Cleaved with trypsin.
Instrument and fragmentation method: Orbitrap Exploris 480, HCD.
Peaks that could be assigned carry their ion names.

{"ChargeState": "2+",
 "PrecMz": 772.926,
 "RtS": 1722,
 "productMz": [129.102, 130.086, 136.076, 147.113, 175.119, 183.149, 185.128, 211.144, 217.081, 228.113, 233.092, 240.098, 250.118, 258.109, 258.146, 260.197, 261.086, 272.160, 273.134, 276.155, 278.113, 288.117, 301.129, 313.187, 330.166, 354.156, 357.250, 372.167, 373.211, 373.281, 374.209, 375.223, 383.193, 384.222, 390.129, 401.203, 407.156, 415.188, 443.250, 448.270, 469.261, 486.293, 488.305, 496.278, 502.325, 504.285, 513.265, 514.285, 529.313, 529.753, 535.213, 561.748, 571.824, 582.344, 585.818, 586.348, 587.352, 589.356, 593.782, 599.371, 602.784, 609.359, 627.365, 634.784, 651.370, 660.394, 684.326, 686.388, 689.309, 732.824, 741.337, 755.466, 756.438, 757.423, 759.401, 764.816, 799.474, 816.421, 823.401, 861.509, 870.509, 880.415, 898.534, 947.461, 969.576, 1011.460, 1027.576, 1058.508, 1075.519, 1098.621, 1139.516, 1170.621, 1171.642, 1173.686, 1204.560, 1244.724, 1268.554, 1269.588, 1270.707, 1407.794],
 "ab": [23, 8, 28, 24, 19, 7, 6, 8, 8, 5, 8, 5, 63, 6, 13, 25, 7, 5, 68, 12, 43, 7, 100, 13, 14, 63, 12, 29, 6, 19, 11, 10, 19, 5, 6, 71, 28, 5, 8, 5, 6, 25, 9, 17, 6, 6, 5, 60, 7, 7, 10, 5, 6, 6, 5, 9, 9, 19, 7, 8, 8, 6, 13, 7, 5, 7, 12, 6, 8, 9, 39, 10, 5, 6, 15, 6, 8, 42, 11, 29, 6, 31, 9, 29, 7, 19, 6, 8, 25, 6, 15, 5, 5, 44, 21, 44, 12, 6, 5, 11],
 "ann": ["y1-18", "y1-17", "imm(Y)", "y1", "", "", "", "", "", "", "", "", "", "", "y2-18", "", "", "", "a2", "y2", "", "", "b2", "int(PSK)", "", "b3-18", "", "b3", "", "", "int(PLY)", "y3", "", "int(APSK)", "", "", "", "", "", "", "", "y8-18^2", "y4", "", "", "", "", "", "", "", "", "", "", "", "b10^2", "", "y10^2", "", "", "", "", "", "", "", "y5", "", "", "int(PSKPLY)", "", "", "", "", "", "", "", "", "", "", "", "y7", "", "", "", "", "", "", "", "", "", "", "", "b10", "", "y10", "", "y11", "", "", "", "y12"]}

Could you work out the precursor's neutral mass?
Using (m/z − 1.00728) × 2, the mass is 1543.837 Da.

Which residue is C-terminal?
Lysine [K].

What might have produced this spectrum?
#1 HYAPSKPLYLVEK (prob. 0.99)